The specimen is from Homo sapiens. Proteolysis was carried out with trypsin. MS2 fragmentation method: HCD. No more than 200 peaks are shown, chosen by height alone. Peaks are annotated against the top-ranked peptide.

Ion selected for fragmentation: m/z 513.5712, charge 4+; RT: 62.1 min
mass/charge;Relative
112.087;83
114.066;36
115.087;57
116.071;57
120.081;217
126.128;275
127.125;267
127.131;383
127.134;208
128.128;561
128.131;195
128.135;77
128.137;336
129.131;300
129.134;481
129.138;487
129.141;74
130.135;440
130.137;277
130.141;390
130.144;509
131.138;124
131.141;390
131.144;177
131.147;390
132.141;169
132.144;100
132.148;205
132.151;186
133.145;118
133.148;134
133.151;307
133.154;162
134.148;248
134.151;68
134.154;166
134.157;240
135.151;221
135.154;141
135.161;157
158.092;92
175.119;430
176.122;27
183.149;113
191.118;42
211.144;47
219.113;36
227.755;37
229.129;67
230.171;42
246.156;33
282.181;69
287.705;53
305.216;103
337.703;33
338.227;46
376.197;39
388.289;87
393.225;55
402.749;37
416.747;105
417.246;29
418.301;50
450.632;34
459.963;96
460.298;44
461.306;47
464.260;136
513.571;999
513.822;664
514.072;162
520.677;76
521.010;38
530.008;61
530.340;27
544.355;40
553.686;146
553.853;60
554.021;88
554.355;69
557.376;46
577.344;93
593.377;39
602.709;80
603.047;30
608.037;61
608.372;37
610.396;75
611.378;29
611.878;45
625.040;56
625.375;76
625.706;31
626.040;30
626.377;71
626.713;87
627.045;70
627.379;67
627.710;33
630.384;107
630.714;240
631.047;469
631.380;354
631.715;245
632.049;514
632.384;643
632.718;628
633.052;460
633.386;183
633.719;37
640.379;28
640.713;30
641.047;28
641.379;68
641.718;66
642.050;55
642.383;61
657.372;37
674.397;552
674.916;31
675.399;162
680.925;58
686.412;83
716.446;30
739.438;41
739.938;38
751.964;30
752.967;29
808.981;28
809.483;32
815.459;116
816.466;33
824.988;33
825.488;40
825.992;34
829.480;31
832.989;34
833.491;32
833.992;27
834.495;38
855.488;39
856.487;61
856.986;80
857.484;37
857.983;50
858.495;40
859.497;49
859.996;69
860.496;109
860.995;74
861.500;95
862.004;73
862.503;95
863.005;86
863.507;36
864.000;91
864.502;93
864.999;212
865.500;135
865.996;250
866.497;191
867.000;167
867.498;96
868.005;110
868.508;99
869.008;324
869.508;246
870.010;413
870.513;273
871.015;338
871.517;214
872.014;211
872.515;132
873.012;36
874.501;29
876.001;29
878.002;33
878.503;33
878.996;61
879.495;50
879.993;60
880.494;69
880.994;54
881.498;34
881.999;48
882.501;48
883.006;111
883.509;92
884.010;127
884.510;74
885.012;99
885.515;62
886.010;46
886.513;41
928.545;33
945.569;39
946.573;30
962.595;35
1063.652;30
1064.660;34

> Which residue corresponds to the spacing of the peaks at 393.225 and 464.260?
The observed gap, 71.035, agrees with the residue mass of alanine (A), 71.037.

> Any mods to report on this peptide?
Yes, it has a TMTpro tag on the N-terminus and a TMTpro tag on K6.

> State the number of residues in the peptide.
Length: 12 residues.

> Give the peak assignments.
y1+ +R 175.119, y2+ +A 246.156, y3+ +F 393.225, y4+ +A 464.260, y5+ +I 577.344, y6+ +P 674.397, y6++ 337.703, y7++ +K(tmtpro) 553.853, y8++ +L 610.396, y9++ +E 674.916, y10++ +E 739.438, b1+ +(tmtpro)-L 418.301, b2++ +R 287.705, b4++ +EE 416.747, b5+ +L 945.569, b6+++ +K(tmtpro) 459.963, b8+++ +PI 530.008, b9+++ +A 553.686, b10+++ +F 602.709, y1-NH3+ 158.092, y2-NH3+ 229.129, y3-NH3+ 376.197, y6-NH3+ 657.372, y11-NH3++ 808.981, b2-NH3+ 557.376, b3-NH3+ 686.412, b4-NH3+ 815.459, b5-NH3+ 928.545, b6-NH3++ 680.925, p++++ 513.571, internal PIA 282.181, imm R-NH3 112.087, imm F 120.081, whole tag 305.216, tag reporter 126.128, tag reporter 127.125, tag reporter 127.131, tag reporter 127.134, tag reporter 128.128, tag reporter 128.131, tag reporter 128.135, tag reporter 128.137, tag reporter 129.131, tag reporter 129.134, tag reporter 129.138, tag reporter 129.141, tag reporter 130.135, tag reporter 130.137, tag reporter 130.141, tag reporter 130.144, tag reporter 131.138, tag reporter 131.141, tag reporter 131.144, tag reporter 131.147, tag reporter 132.141, tag reporter 132.144, tag reporter 132.148, tag reporter 132.151, tag reporter 133.145, tag reporter 133.148, tag reporter 133.151, tag reporter 133.154, tag reporter 134.148, tag reporter 134.151, tag reporter 134.154, tag reporter 134.157, tag reporter 135.151, tag reporter 135.154, tag reporter 135.161, y1+ isotope 176.122, b4++ isotope 417.246, b6+++ isotope 460.298, p++++ isotope 513.822, p++++ 2nd isotope 514.072, b8+++ isotope 530.340, b9+++ isotope 554.021, b9+++ 2nd isotope 554.355, b10+++ isotope 603.047, y6+ isotope 675.399, y10++ isotope 739.938, y11-NH3++ isotope 809.483, b4-NH3+ isotope 816.466, b5+ isotope 946.573

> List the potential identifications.
(tmtpro)-LREELK(tmtpro)PIAFAR - very high

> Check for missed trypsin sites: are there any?
1 missed: after R2.